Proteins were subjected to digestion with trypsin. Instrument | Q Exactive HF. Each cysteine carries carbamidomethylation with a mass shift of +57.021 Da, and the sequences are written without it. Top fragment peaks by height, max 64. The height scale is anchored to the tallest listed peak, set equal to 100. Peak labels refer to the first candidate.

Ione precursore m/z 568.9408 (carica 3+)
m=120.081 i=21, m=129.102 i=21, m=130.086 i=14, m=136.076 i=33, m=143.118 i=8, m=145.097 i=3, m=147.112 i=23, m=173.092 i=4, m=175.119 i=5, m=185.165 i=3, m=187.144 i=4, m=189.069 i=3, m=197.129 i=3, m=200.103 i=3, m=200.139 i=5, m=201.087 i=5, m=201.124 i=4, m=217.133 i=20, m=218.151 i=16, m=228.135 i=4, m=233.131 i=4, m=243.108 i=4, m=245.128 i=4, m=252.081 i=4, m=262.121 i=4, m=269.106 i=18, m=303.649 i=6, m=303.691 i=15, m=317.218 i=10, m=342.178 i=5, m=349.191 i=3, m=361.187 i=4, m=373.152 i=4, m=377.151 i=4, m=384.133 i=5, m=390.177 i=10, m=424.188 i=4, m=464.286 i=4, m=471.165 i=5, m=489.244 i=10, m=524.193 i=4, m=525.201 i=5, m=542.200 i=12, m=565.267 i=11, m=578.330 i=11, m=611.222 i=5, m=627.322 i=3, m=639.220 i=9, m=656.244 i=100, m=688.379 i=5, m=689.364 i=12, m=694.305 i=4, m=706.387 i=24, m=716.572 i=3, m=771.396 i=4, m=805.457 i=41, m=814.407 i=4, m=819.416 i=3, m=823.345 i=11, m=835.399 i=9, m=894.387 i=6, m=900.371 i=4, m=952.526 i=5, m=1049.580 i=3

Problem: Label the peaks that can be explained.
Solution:
y1: 147.11
y2: 218.15
y3: 317.22
y4: 464.29
y5: 578.33
y6: 706.39
y7: 805.46
y8: 952.53
y9: 1049.58
b2: 269.11
b3: 384.13
b4: 471.17
b5: 542.20
b6: 656.24
b7^2: 377.15
b8: 900.37
y1-H2O: 129.10
y1-NH3: 130.09
y2-H2O: 200.14
y2-NH3: 201.12
y6-NH3: 689.36
b5-H2O: 524.19
b6-NH3: 639.22
PF-CO internal: 217.13
VQ internal: 228.14
QN internal: 243.11
PF internal: 245.13
VQN internal: 342.18
NFV internal: 361.19
QNF internal: 390.18
FVQN internal: 489.24
Imm-F: 120.08

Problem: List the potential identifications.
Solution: MHDSANPFVQNFVAK (prob. 90%)

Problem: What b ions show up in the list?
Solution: b2, b3, b4, b5, b6, b7 and b8.